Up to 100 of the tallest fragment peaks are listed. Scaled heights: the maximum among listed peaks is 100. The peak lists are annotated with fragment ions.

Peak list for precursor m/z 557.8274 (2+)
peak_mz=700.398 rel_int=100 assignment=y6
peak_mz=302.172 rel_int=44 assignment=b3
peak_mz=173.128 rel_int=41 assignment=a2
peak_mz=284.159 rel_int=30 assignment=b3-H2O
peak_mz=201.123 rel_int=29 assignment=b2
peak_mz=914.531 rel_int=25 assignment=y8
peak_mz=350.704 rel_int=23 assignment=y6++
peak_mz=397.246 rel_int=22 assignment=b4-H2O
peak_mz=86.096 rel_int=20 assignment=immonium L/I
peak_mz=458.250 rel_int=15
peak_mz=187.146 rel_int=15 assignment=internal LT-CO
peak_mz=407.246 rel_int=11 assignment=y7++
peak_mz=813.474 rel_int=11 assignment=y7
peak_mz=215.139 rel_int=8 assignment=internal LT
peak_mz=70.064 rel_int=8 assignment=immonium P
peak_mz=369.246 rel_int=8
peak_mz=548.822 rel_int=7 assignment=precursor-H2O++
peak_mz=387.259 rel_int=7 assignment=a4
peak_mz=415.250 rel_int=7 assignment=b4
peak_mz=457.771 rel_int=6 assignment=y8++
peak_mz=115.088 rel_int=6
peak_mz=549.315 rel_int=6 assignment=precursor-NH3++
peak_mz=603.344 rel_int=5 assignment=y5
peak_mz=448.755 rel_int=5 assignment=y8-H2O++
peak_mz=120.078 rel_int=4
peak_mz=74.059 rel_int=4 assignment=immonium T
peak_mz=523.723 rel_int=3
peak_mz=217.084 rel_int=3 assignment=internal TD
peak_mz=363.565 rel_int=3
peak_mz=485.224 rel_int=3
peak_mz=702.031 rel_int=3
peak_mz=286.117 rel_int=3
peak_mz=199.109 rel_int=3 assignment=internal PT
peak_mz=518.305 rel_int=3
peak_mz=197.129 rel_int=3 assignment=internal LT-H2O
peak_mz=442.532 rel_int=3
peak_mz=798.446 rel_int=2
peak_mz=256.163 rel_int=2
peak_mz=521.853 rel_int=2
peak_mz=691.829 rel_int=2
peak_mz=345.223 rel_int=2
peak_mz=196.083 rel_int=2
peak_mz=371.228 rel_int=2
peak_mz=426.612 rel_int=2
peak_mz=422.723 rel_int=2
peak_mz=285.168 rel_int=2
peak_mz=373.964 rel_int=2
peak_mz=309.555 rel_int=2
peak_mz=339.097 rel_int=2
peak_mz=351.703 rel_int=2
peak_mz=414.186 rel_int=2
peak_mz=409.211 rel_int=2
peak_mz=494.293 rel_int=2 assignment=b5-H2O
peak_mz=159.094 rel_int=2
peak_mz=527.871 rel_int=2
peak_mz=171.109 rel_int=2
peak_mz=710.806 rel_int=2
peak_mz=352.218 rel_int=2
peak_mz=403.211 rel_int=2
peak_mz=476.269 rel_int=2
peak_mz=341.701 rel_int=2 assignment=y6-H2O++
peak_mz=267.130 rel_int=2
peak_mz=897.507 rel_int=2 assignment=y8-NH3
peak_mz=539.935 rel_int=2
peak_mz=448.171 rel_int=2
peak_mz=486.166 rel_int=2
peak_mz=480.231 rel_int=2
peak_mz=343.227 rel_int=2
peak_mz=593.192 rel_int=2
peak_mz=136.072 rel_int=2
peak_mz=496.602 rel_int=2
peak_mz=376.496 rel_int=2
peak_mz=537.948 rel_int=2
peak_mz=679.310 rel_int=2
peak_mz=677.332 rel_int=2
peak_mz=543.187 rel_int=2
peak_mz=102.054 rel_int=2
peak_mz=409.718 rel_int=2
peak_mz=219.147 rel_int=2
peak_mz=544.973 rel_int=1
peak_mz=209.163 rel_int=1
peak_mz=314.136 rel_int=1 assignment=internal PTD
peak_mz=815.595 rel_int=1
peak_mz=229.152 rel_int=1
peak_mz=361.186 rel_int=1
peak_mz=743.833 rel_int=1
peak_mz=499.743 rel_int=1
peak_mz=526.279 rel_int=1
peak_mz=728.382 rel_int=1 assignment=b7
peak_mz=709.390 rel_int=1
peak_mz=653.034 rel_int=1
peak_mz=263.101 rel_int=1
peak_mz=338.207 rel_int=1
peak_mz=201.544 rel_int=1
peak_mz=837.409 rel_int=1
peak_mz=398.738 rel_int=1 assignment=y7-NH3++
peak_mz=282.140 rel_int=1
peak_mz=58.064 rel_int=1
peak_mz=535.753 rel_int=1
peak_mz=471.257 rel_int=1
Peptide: SLTLPTDVLR
Est. probability: 0.99
Modifications: none; Chemical formula: C49H87N13O16; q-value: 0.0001; Protein match: Heat-shock protein Hsp20 (hsp20, I3R1P1); Measured neutral mass: 1113.640 Da; Order taken from the database: S1-L2, T6-D7, V8-R10

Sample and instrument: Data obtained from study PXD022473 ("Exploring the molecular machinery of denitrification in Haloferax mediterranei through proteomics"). The sample under study is from Haloferax mediterranei ATCC 33500. Conditions of this sample: strain: R-4 (ATCC 33500); material: membrane fraction (detergent micelles); genotype: wild type; treatment: anaerobic with 50 mM nitrate (denitrifying); time: 6 days anaerobic incubation; medium: 20% salt water with 0.5% yeast extract; extract: Triton X-100 solubilised membrane proteins; method: reversed-phase peptide LC, positive ESI QTOF, Auto MS/MS. Protein digestion was performed with trypsin. The experiment used CID for fragmentation.